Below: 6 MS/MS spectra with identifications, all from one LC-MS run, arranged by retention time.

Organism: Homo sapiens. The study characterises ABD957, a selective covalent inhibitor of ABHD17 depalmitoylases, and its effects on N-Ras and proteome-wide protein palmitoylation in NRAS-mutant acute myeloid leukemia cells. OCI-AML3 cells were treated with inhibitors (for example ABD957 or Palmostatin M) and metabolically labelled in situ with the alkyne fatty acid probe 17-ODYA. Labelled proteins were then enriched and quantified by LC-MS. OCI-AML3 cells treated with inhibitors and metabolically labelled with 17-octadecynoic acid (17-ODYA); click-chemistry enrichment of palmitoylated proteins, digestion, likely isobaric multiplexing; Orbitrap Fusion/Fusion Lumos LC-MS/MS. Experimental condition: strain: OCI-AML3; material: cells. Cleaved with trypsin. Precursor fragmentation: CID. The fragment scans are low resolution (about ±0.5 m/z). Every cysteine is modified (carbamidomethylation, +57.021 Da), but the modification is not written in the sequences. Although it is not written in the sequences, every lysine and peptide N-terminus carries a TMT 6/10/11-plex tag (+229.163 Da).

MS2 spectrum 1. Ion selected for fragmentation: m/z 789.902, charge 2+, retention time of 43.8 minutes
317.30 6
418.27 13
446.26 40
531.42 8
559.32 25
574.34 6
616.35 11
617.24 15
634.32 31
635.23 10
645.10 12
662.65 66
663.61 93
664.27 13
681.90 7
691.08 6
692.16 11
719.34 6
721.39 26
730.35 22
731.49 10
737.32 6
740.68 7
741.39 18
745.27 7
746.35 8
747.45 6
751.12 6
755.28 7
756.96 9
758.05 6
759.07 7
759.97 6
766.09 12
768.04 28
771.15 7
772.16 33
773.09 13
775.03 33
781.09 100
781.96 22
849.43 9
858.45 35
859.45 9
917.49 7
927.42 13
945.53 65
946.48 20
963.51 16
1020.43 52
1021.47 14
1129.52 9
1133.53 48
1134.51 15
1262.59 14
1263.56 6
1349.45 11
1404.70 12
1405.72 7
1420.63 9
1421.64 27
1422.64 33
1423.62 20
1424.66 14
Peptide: SELGNQSPSTSSR (confidence 0.99)
Modified residues: only the fixed ones; Formula: C60[13C]4H108N19[15N]O26; Intensity explained: 54%; Source protein: Torsin-1A-interacting protein 1 (TOR1AIP1, Q5JTV8); Precursor neutral mass: 1577.789 Da
Marked peaks:
317.30  b(1)+
418.27  a(2)+
446.26  b(2)+
531.42  a(3)+
559.32  b(3)+
616.35  b(4)+
617.24  y(6)-NH3+
634.32  y(6)+
635.23  y(6)+ isotope
721.39  y(7)+
730.35  b(5)+
731.49  b(5)+ isotope
781.09  prec-H2O++
849.43  y(8)+
858.45  b(6)+
859.45  b(6)+ isotope
917.49  a(7)+
927.42  b(7)-H2O+
945.53  b(7)+
946.48  b(7)+ isotope
963.51  y(9)+
1020.43  y(10)+
1021.47  y(10)+ isotope
1129.52  b(9)+
1133.53  y(11)+
1134.51  y(11)+ isotope
1262.59  y(12)+
1263.56  y(12)+ isotope
1404.70  b(12)+
1405.72  b(12)+ isotope

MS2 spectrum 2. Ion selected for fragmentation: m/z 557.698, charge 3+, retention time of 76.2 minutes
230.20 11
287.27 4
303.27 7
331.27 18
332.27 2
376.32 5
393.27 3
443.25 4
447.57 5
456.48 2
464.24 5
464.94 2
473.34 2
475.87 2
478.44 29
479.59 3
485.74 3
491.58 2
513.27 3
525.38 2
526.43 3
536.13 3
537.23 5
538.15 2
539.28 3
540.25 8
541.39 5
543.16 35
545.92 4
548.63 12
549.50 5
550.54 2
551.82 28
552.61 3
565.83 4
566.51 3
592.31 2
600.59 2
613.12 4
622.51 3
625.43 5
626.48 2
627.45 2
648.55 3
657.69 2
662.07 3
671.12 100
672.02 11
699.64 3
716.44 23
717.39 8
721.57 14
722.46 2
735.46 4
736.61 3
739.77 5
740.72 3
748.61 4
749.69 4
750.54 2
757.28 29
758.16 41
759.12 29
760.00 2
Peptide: TPIGKPATAK (confidence 0.99)
Modified residues: only the fixed ones; Formula: C68[13C]12H138N15[15N]3O19; Intensity explained: 39%; Source protein: Dihydroxyacetone phosphate acyltransferase (GNPAT, O15228); Precursor neutral mass: 1670.072 Da
Marked peaks:
303.27  a(1)+
331.27  b(1)+
376.32  y(1)+
478.44  b(5)++
551.82  prec-H2O+++
671.12  y(9)++
716.44  y(5)+
717.39  y(5)+ isotope

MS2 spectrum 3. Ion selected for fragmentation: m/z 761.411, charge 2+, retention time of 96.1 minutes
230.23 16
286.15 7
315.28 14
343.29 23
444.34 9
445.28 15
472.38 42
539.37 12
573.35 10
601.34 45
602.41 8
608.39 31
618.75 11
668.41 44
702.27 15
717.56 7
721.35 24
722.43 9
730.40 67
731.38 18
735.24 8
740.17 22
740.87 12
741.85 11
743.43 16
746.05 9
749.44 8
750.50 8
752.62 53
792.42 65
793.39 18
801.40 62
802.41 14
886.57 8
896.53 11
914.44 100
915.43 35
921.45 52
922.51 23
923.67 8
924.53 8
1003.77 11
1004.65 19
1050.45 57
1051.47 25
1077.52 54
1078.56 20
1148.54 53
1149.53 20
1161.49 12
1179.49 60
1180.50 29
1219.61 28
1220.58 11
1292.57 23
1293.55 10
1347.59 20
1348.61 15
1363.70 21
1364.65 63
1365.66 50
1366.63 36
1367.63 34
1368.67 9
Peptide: LEEEALYAAQR (confidence 0.99)
Modified residues: only the fixed ones; Formula: C64[13C]4H109N16[15N]O22; Intensity explained: 71%; Source protein: AP-1 complex-associated regulatory protein (AP1AR, Q63HQ0); Precursor neutral mass: 1520.807 Da
Marked peaks:
286.15  y(2)-NH3+
315.28  a(1)+
343.29  b(1)+
444.34  a(2)+
445.28  y(4)+
472.38  b(2)+
573.35  a(3)+
601.34  b(3)+
602.41  b(3)+ isotope
608.39  y(5)+
702.27  a(4)+
721.35  y(6)+
722.43  y(6)+ isotope
730.40  b(4)+
731.38  b(4)+ isotope
752.62  prec-H2O++
792.42  y(7)+
793.39  y(7)+ isotope
801.40  b(5)+
802.41  b(5)+ isotope
886.57  a(6)+
896.53  b(6)-H2O+
914.44  b(6)+
915.43  b(6)+ isotope
921.45  y(8)+
922.51  y(8)+ isotope
1050.45  y(9)+
1051.47  y(9)+ isotope
1077.52  b(7)+
1078.56  b(7)+ isotope
1148.54  b(8)+
1149.53  b(8)+ isotope
1161.49  y(10)-H2O+
1179.49  y(10)+
1180.50  y(10)+ isotope
1219.61  b(9)+
1220.58  b(9)+ isotope
1347.59  b(10)+
1348.61  b(10)+ isotope

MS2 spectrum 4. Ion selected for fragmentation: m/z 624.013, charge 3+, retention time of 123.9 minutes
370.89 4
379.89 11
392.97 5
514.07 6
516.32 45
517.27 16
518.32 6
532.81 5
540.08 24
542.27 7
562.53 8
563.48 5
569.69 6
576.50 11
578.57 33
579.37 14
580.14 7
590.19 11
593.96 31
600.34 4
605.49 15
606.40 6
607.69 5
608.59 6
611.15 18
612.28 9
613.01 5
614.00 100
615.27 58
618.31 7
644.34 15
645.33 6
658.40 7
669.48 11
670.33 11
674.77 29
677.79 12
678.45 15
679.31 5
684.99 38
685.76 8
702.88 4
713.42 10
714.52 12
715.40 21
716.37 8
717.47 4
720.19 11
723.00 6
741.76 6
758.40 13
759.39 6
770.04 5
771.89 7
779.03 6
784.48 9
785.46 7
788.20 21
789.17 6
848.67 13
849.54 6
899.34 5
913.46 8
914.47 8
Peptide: ALWLAENQAQPMLR (confidence 0.90)
Modified residues: only the fixed ones; Formula: C81[13C]4H137N22[15N]O22S; Intensity explained: 36%; Source protein: Protein scribble homolog (SCRIB, Q14160); Precursor neutral mass: 1869.017 Da
Marked peaks:
516.32  y(4)+
517.27  y(4)+ isotope
578.57  b(8)++
600.34  b(3)+
614.00  b(9)++
644.34  y(5)+
645.33  y(5)+ isotope
677.79  b(10)++
713.42  b(4)+
715.40  y(6)+
716.37  y(6)+ isotope
784.48  b(5)+
848.67  b(13)++
913.46  b(6)+

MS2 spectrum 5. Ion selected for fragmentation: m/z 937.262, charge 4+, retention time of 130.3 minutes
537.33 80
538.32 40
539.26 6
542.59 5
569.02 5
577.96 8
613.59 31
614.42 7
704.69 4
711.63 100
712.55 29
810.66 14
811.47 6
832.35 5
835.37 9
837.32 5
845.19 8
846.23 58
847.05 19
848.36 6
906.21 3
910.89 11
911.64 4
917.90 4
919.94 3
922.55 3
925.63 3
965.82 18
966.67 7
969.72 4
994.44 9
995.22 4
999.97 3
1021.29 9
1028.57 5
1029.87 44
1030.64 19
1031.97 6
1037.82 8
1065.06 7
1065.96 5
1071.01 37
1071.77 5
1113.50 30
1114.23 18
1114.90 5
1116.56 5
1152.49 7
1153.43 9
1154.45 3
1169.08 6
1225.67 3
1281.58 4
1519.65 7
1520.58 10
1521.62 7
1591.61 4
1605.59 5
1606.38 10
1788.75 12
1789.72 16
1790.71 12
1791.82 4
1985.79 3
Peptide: KPAAGLSAAPVPTAPAAGAPLM[Oxidation]DFGNDFVPPAPR (confidence 0.90)
Modified residues: oxidation on M22; Formula: C165[13C]8H271N41[15N]2O47S; Intensity explained: 46%; Source protein: Reticulon-4 (RTN4, Q9NQC3); Precursor neutral mass: 3745.019 Da
Marked peaks:
537.33  y(5)+
542.59  b(7)++
577.96  b(8)++
613.59  b(9)++
711.63  b(11)++
810.66  b(13)++
845.19  y(15)++
846.23  b(14)++
965.82  b(17)++
994.44  b(18)++ or y(9)-H2O+
1028.57  y(20)++
1029.87  b(19)++
1225.67  b(9)+
1591.61  y(14)+
1605.59  b(29)++

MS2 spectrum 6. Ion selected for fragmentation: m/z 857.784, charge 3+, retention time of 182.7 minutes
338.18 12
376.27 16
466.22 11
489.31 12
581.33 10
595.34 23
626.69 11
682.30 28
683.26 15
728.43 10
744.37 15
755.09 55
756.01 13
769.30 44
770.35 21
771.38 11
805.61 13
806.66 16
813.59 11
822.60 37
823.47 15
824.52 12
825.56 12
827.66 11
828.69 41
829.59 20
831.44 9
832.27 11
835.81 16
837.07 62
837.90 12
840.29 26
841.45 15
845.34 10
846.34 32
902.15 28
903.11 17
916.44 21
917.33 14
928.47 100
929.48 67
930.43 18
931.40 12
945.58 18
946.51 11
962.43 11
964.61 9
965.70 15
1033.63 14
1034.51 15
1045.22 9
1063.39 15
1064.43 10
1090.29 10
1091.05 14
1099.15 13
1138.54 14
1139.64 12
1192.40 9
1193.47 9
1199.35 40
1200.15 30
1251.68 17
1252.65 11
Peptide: DLGTQLAPIIQEFFSSEQYR (confidence 0.99)
Modified residues: only the fixed ones; Formula: C114[13C]4H180N27[15N]O36; Intensity explained: 51%; Source protein: 3-hydroxyanthranilate 3,4-dioxygenase (HAAO, P46952); Precursor neutral mass: 2570.330 Da
Marked peaks:
338.18  y(2)+
466.22  y(3)+
595.34  y(4)+
682.30  y(5)+
683.26  y(5)+ isotope
744.37  b(5)+
755.09  b(12)++
769.30  y(6)+
770.35  y(6)+ isotope
822.60  y(13)++
828.69  b(13)++
902.15  b(14)++
916.44  y(7)+
917.33  y(7)+ isotope
928.47  b(7)+
929.48  b(7)+ isotope
945.58  b(15)++
1063.39  y(8)+
1064.43  y(8)+ isotope
1192.40  y(9)+
1199.35  b(19)++
1251.68  b(10)+
1252.65  b(10)+ isotope